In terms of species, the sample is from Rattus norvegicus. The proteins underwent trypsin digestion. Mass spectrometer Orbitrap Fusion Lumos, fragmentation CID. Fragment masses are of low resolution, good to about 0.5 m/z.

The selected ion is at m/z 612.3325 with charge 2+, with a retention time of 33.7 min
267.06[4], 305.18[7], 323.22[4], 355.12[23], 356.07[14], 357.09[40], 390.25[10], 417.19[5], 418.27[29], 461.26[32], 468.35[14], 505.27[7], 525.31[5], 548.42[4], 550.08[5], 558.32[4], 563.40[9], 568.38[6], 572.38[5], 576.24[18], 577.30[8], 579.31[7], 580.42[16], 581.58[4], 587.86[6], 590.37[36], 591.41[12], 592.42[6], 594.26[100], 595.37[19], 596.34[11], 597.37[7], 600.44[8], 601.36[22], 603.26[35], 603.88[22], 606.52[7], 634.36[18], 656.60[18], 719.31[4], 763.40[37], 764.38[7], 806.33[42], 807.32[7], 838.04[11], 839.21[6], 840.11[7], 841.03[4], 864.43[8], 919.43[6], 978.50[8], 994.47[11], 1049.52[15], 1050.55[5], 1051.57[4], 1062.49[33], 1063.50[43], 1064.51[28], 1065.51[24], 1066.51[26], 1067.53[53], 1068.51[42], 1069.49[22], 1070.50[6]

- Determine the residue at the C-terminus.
  R (arginine).

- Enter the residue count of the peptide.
  Its length is 8 residues.

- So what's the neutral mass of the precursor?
  Taking the proton mass 1.00728 off the m/z and then multiplying by 2 gives 1222.650 Da.

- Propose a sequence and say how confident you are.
  [TMTpro]-ISEETNAR 0.99

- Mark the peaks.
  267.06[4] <?>, 305.18[7] <?>, 323.22[4] <?>, 355.12[23] <?>, 356.07[14] <?>, 357.09[40] <?>, 390.25[10] <a1>, 417.19[5] <?>, 418.27[29] <b1>, 461.26[32] <y4>, 468.35[14] <?>, 505.27[7] <b2>, 525.31[5] <?>, 548.42[4] <?>, 550.08[5] <?>, 558.32[4] <?>, 563.40[9] <?>, 568.38[6] <?>, 572.38[5] <y5-H2O>, 576.24[18] <?>, 577.30[8] <?>, 579.31[7] <?>, 580.42[16] <?>, 581.58[4] <?>, 587.86[6] <?>, 590.37[36] <y5>, 591.41[12] <y5 iso1>, 592.42[6] <?>, 594.26[100] <?>, 595.37[19] <?>, 596.34[11] <?>, 597.37[7] <?>, 600.44[8] <?>, 601.36[22] <?>, 603.26[35] <prec-H2O++>, 603.88[22] <?>, 606.52[7] <?>, 634.36[18] <b3>, 656.60[18] <?>, 719.31[4] <y6>, 763.40[37] <b4>, 764.38[7] <b4 iso1>, 806.33[42] <y7>, 807.32[7] <y7 iso1>, 838.04[11] <?>, 839.21[6] <?>, 840.11[7] <?>, 841.03[4] <?>, 864.43[8] <b5>, 919.43[6] <?>, 978.50[8] <b6>, 994.47[11] <?>, 1049.52[15] <b7>, 1050.55[5] <b7 iso1>, 1051.57[4] <?>, 1062.49[33] <?>, 1063.50[43] <?>, 1064.51[28] <?>, 1065.51[24] <?>, 1066.51[26] <?>, 1067.53[53] <?>, 1068.51[42] <?>, 1069.49[22] <?>, 1070.50[6] <?>